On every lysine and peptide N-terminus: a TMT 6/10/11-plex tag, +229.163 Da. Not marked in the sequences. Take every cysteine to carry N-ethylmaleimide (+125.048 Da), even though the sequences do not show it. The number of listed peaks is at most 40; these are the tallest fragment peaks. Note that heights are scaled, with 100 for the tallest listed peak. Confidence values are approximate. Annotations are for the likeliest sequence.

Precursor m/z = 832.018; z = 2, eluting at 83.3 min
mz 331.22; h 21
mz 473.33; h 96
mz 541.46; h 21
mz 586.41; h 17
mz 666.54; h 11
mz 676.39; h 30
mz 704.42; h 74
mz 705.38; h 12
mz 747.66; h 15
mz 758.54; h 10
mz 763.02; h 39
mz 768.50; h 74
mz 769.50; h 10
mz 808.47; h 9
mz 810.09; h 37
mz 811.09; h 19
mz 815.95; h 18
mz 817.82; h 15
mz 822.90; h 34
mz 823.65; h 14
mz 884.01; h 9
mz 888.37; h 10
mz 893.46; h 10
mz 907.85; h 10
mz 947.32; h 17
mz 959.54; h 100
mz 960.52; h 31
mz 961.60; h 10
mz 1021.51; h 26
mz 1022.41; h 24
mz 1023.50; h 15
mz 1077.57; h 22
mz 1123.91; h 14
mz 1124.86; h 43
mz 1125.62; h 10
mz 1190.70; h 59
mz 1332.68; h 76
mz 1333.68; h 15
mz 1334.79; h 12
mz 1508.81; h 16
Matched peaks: y6 at 959.54; y2 at 473.33; y9 at 1332.68; b4 at 704.42; b8 at 1190.70; p-18^2+ at 822.90; y6 M+1 at 960.52; a4 at 676.39; b7 at 1077.57; b3 at 541.46; b1 at 331.22; y3 at 586.41; y9 M+1 at 1333.68; b4 M+1 at 705.38
Call: TPLYPYLLPK
Confidence in the match: 99%
Other possibilities: none
Formula: C77[13C]8H133N13[15N]2O18
Calculated mass: 1662.0162 Da
Intensity explained: 55%
Bonds covered: 5 of 9
Source protein: Phospholipase D2 (Pld2, P97813)
Position in protein: 575-584
Taxon: Mus musculus
Order not fixed by the main ion series: P2-L3, P5-L7, P9-K10

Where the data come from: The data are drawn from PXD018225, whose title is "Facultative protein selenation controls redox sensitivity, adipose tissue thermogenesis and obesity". The sample comes from Mus musculus. Digestion enzyme: trypsin. Which instrument and fragmentation? LTQ Orbitrap Velos and CID. Fragment tolerance: 0.5 m/z.